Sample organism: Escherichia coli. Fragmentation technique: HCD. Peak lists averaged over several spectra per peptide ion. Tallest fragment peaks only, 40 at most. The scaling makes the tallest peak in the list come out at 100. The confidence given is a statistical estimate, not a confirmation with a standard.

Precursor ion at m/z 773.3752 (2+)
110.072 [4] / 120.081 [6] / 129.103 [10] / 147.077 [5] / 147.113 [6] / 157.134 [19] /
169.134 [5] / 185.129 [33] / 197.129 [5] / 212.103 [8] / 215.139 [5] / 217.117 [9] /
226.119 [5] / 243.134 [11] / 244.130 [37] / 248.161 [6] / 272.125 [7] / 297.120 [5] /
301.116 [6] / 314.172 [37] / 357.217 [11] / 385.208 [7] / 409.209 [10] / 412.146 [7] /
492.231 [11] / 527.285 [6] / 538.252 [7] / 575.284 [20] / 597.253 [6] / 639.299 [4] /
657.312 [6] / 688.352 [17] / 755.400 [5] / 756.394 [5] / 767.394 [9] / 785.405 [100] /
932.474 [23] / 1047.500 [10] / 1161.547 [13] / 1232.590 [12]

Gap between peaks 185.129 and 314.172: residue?
The spacing comes out at 129.043. That corresponds to glutamate (E), residue mass 129.043.

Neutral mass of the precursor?
Neutral mass = 2 × (m/z − 1.00728) = 1544.736 Da.

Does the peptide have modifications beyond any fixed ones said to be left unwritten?
No, there is none to report.

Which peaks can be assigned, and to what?
- F immonium, 120.081
- y1-H2O+, 129.103
- y1+, 147.113
- a2+, 157.134
- internal PV-CO, 169.134
- b2+, 185.129
- internal PV, 197.129
- y2+, 248.161
- internal AEA, 272.125
- internal AND, 301.116
- b3+, 314.172
- a4+, 357.217
- b4+, 385.208
- internal PPVD, 409.209
- y4+, 492.231
- internal PPVDE, 538.252
- b6-NH3+, 597.253
- internal PPVDET, 639.299
- y6+, 688.352
- y7-H2O+, 767.394
- y7+, 785.405
- y8+, 932.474
- y9+, 1047.500
- y10+, 1161.547
- y11+, 1232.590

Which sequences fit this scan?
LAEANDFPPVDETK (99%)

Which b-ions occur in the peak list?
b2, b3 and b4.

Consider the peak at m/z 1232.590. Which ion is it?
The ion y11+ gives the peak at m/z 1232.590; it corresponds to the last 11 residues (ANDFPPVDETK), charge 1+.

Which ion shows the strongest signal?
Peak m/z 785.405 -> y7+: the last 7 residues (PPVDETK), charge 1+.